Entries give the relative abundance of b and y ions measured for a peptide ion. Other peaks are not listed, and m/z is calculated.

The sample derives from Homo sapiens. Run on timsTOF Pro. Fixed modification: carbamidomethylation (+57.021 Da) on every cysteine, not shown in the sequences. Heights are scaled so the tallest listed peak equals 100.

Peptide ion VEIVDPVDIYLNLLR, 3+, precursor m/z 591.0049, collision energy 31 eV
(791.477 100) [y6],
(608.358 91) [y10^2],
(628.414 50) [y5],
(396.242 45) [y6^2],
(653.350 42) [b6],
(1330.737 42) [y11],
(556.298 41) [b5],
(515.330 39) [y4],
(441.271 33) [b4],
(1019.588 33) [y8],
(342.202 31) [b3],
(904.561 28) [y7],
(1215.710 26) [y10],
(867.446 24) [b8],
(510.298 21) [y8^2]

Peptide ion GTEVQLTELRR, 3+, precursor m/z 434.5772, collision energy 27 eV
(458.272 100) [y7^2],
(572.328 59) [y9^2],
(507.806 52) [y8^2],
(394.243 48) [y6^2],
(564.306 45) [b10^2],
(915.537 42) [y7],
(337.701 40) [y5^2],
(622.852 39) [y10^2],
(674.394 32) [y5],
(288.119 31) [b3],
(444.304 22) [y3],
(787.478 17) [y6]

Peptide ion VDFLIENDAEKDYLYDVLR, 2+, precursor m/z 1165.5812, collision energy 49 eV
(362.171 100) [b3],
(502.298 84) [y4],
(475.255 75) [b4],
(1146.531 49) [b10],
(717.382 47) [b6],
(387.271 44) [y3],
(1056.536 44) [y8],
(941.509 39) [y7],
(1499.738 36) [y12],
(831.425 34) [b7],
(1389.653 31) [b12]

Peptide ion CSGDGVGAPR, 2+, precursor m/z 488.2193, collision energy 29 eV
(815.401 100) [y9],
(400.230 96) [y4],
(556.320 84) [y6],
(728.369 57) [y8],
(305.091 55) [b3],
(248.070 54) [b2],
(272.172 41) [y2],
(671.347 32) [y7]

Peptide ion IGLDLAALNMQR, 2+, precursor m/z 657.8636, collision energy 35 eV
(803.419 100) [y7],
(732.382 84) [y6],
(661.345 49) [y5],
(916.503 43) [y8],
(399.224 35) [b4],
(1031.530 33) [y9],
(548.261 33) [y4],
(1201.636 20) [y11],
(512.308 10) [b5],
(583.345 10) [b6],
(654.382 9) [b7],
(1144.614 8) [y10],
(434.218 7) [y3],
(303.178 5) [y2],
(284.197 5) [b3],
(767.466 2) [b8],
(1012.550 1) [b10],
(881.509 1) [b9]

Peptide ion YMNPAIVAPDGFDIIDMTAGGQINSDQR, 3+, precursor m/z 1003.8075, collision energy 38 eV
(459.225 100) [y8^2],
(1075.495 83) [y20^2],
(1111.013 83) [y21^2],
(639.299 72) [y12^2],
(1045.502 61) [y10],
(577.244 58) [b5],
(1146.550 58) [y11],
(690.328 55) [b6],
(789.396 54) [b7],
(619.279 51) [y5],
(732.363 47) [y6],
(1160.547 47) [y22^2],
(860.422 43) [y7],
(917.444 43) [y8],
(860.433 35) [b8],
(1277.590 34) [y12],
(409.154 7) [b3],
(974.465 7) [y9]

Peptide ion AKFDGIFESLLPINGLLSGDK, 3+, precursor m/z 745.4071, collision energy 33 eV
(554.787 100) [b10^2],
(803.426 76) [y8],
(1108.567 74) [b10],
(406.193 61) [y4],
(507.285 60) [y10^2],
(995.483 59) [b9],
(519.277 54) [y5],
(498.245 49) [b9^2],
(1126.647 45) [y11],
(1013.563 42) [y10],
(689.383 37) [y7],
(1221.651 36) [b11],
(908.451 34) [b8],
(916.510 30) [y9],
(632.340 20) [b6],
(801.940 6) [y15^2]

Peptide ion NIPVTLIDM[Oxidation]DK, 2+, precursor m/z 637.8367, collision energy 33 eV
(851.418 100) [y7],
(1013.534 78) [b9],
(950.486 37) [y8],
(1047.539 27) [y9],
(1160.623 17) [y10]

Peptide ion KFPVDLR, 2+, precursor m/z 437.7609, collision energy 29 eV
(599.351 100) [y5],
(288.203 63) [y2],
(502.298 42) [y4],
(403.230 39) [y3],
(746.420 11) [y6]

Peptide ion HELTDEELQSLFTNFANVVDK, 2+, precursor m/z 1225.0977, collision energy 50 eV
(645.357 100) [y6],
(792.425 53) [y7],
(596.267 43) [b5],
(361.208 39) [y3],
(1095.495 39) [b9],
(1295.611 33) [b11],
(1182.527 27) [b10],
(967.437 22) [b8],
(1007.516 16) [y9]

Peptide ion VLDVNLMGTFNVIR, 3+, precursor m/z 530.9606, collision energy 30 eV
(806.452 100) [y7],
(387.271 90) [y3],
(328.187 73) [b3],
(541.298 57) [b5],
(427.255 52) [b4],
(501.314 50) [y4],
(648.383 39) [y5],
(749.430 38) [y6],
(937.492 38) [y8],
(654.382 37) [b6],
(1164.619 17) [y10]

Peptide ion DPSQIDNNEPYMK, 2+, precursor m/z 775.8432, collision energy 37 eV
(656.289 100) [b6],
(541.262 88) [b5],
(213.087 84) [b2],
(1013.417 65) [b9],
(1123.509 60) [y9],
(667.312 60) [y5],
(538.269 53) [y4],
(278.153 52) [y2],
(781.355 52) [y6],
(884.374 47) [b8],
(1010.425 41) [y8],
(1338.599 41) [y11],
(770.332 32) [b7]

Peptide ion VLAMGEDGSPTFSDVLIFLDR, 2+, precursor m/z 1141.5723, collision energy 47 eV
(550.298 100) [y4],
(776.466 98) [y6],
(601.301 84) [b6],
(1292.583 74) [b13],
(860.382 71) [b9],
(773.350 70) [b8],
(957.435 66) [b10],
(1619.762 64) [b16],
(1077.594 62) [y9],
(403.230 56) [y3],
(663.382 54) [y5],
(716.328 50) [b7],
(1422.763 46) [y12],
(1566.816 31) [y14]

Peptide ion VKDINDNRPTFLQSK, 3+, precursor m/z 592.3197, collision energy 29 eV
(774.394 100) [y13^2],
(545.804 58) [y9^2],
(716.881 38) [y12^2],
(343.198 35) [b3],
(362.205 31) [y6^2],
(660.339 29) [y11^2],
(685.352 28) [b6],
(650.836 26) [b11^2],
(838.442 23) [y14^2],
(478.251 22) [b8^2],
(707.378 21) [b12^2],
(475.287 21) [y4],
(603.317 21) [y10^2],
(723.404 20) [y6],
(570.325 19) [b5],
(1413.749 17) [b12],
(362.203 16) [y3],
(820.456 15) [y7],
(622.356 14) [y5],
(456.282 13) [b4],
(771.407 13) [b13^2],
(1090.600 12) [y9],
(1319.670 8) [y11]